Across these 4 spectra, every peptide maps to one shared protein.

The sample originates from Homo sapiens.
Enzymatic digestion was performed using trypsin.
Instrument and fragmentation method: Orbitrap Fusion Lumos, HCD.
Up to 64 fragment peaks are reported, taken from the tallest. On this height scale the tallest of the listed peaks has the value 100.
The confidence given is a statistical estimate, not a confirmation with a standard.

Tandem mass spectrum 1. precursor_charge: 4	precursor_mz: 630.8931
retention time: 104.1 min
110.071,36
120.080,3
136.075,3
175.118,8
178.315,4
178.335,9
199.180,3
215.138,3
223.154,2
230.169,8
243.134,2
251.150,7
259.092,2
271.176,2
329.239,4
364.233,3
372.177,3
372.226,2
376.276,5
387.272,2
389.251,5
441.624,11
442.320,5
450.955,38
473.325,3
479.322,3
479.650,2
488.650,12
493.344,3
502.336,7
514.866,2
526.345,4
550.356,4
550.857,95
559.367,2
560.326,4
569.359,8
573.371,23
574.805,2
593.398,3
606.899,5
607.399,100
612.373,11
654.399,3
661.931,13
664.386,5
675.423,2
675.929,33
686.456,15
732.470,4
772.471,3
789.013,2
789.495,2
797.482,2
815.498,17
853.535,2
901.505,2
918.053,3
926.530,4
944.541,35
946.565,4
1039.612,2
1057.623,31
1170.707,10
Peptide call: [TMT6plex]-VLVSK[TMT6plex]DLHLLEEIALTLR (confident, 99%)
Fragment annotation:
mz,ion
175.118,y1+
389.251,y3+
502.336,y4+
573.371,y5+
686.456,y6+
815.498,y7+
944.541,y8+
1057.623,y9+
1170.707,y10+
329.239,b1+
442.320,b2+
493.344,b5++
550.857,b6++
607.399,b7++
675.929,b8++
450.955,b8+++
732.470,b9++
488.650,b9+++
789.013,b10++
526.345,b10+++
853.535,b11++
569.359,b11+++
918.053,b12++
612.373,b12+++
271.176,y2-NH3+
372.226,y3-NH3+
797.482,y7-H2O+
926.530,y8-H2O+
1039.612,y9-H2O+
215.138,internal LT
223.154,internal LH-CO
243.134,internal LE
251.150,internal LH
259.092,internal EE
364.233,internal LHL
372.177,internal LEE
560.326,internal SK[TMT6plex]D
110.071,Imm-H
230.169,intact tag

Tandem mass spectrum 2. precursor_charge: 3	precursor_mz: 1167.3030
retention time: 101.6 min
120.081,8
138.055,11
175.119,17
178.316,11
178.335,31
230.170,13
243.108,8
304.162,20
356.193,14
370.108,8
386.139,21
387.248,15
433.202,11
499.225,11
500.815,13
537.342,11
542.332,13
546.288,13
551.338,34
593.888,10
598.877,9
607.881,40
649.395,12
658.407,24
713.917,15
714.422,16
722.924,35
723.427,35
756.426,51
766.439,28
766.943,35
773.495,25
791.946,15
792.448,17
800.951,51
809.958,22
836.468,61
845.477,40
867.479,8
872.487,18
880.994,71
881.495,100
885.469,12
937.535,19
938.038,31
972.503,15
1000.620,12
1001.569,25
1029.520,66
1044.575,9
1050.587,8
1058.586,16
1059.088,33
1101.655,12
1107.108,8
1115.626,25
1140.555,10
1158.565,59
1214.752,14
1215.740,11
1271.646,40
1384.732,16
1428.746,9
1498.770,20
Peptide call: [TMT6plex]-K[TMT6plex]ADLNTITESSAALQNLIEGSEPILEER (confident, 99%)
Fragment annotation:
mz,ion
175.119,y1+
304.162,y2+
433.202,y3+
546.288,y4+
756.426,y6+
885.469,y7+
972.503,y8+
1029.520,y9+
1158.565,y10+
1271.646,y11+
1384.732,y12+
1498.770,y13+
773.495,b3+
387.248,b3++
1000.620,b5+
500.815,b5++
1101.655,b6+
551.338,b6++
1214.752,b7+
607.881,b7++
658.407,b8++
722.924,b9++
766.439,b10++
809.958,b11++
845.477,b12++
880.994,b13++
937.535,b14++
1001.569,b15++
1058.586,b16++
1140.555,y10-H2O+
542.332,b6-H2O++
598.877,b7-H2O++
649.395,b8-H2O++
713.917,b9-H2O++
800.951,b11-H2O++
836.468,b12-H2O++
872.487,b13-NH3++
243.108,internal QN
356.193,internal LQN
230.170,intact tag
714.422,b9-H2O++ iso1
723.427,b9++ iso1
766.943,b10++ iso1
881.495,b13++ iso1
938.038,b14++ iso1
1059.088,b16++ iso1

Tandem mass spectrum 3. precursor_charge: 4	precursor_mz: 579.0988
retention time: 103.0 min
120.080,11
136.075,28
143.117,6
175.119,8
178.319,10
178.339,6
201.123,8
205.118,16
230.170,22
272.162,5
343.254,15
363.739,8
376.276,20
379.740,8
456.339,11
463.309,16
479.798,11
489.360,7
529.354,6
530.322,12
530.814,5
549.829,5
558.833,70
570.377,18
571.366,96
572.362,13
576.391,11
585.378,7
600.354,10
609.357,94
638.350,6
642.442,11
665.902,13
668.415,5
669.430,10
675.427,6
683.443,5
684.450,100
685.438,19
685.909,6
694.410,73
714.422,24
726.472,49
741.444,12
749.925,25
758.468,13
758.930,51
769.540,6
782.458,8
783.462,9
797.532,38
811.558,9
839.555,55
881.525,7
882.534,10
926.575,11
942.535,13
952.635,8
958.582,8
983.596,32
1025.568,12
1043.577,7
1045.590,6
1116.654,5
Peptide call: [TMT6plex]-LLDLLEGLTGTSLPK[TMT6plex]ER (confident, 99%)
Fragment annotation:
mz,ion
175.119,y1+
758.468,y4+
379.740,y4++
958.582,y6+
479.798,y6++
530.322,y7++
1116.654,y8+
558.833,y8++
609.357,y9++
665.902,y10++
694.410,y11++
758.930,y12++
343.254,b1+
456.339,b2+
571.366,b3+
684.450,b4+
797.532,b5+
926.575,b6+
983.596,b7+
741.444,y4-NH3+
549.829,y8-H2O++
600.354,y9-H2O++
749.925,y12-H2O++
769.540,a5+
201.123,internal SL
272.162,internal GLT
230.170,intact tag

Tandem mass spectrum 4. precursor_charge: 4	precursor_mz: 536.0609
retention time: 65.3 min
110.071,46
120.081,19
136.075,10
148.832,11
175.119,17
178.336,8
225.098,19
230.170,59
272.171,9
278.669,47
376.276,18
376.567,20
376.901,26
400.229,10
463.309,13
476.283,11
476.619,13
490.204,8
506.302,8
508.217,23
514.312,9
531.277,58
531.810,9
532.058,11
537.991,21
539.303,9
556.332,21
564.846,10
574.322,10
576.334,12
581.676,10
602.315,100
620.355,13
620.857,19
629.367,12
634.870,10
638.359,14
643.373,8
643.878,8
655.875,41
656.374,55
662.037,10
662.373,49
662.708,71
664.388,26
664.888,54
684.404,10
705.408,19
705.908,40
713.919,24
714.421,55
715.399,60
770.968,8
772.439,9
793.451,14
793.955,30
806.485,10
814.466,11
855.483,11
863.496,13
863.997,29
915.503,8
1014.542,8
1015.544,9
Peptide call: [TMT6plex]-WDAIVAEVK[TMT6plex]DRQPR (confident, 99%)
Fragment annotation:
mz,ion
175.119,y1+
272.171,y2+
400.229,y3+
556.332,y4+
278.669,y4++
376.567,y7+++
664.388,y9++
713.919,y10++
476.283,y10+++
863.496,y13++
531.277,b2+
602.315,b3+
715.399,b4+
814.466,b5+
1014.542,b7+
793.451,b10++
656.374,b13+++
539.303,y4-NH3+
506.302,y6-NH3++
620.355,y8-NH3++
655.875,y9-NH3++
705.408,y10-NH3++
574.322,a3+
531.810,prec-NH3++++
230.170,intact tag
376.901,y7+++ iso1
476.619,y10+++ iso1
532.058,prec-NH3++++ iso1
620.857,y8-NH3++ iso1
1015.544,b7+ iso1

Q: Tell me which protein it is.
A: Utrophin (UTRN, P46939).